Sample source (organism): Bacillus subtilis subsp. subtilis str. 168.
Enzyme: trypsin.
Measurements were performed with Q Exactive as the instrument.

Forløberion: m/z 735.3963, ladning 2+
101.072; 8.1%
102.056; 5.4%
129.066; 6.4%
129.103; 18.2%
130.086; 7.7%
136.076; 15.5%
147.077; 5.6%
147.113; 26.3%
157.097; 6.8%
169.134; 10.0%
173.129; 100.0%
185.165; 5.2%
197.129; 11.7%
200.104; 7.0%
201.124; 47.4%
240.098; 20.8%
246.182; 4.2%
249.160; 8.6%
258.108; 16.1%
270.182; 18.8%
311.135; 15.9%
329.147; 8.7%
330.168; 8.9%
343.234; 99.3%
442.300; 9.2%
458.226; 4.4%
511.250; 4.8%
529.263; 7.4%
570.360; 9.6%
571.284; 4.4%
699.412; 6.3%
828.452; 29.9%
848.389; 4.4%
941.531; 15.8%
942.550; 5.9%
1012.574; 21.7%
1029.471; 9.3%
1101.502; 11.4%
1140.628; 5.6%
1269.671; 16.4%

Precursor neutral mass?
Using (m/z − 1.00728) × 2, the mass is 1468.778 Da.

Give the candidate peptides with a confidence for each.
{"TVEQAIEEGAVPVK": "99%"}

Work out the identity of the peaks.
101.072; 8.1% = Q immonium
102.056; 5.4% = E immonium
129.066; 6.4% = internal-GA
129.103; 18.2% = y1-H2O
130.086; 7.7% = y1-NH3
136.076; 15.5% = n/a
147.077; 5.6% = n/a
147.113; 26.3% = y1
157.097; 6.8% = n/a
169.134; 10.0% = internal-VP-CO
173.129; 100.0% = a2
185.165; 5.2% = n/a
197.129; 11.7% = internal-VP
200.104; 7.0% = internal-QA
201.124; 47.4% = b2
240.098; 20.8% = internal-EQ-H2O
246.182; 4.2% = y2
249.160; 8.6% = n/a
258.108; 16.1% = internal-EQ
270.182; 18.8% = n/a
311.135; 15.9% = internal-EQA-H2O
329.147; 8.7% = internal-EQA
330.168; 8.9% = b3
343.234; 99.3% = y3
442.300; 9.2% = y4
458.226; 4.4% = b4
511.250; 4.8% = b5-H2O
529.263; 7.4% = b5
570.360; 9.6% = y6
571.284; 4.4% = n/a
699.412; 6.3% = n/a
828.452; 29.9% = y8
848.389; 4.4% = n/a
941.531; 15.8% = y9
942.550; 5.9% = n/a
1012.574; 21.7% = y10
1029.471; 9.3% = n/a
1101.502; 11.4% = n/a
1140.628; 5.6% = y11
1269.671; 16.4% = y12

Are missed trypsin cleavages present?
It has none.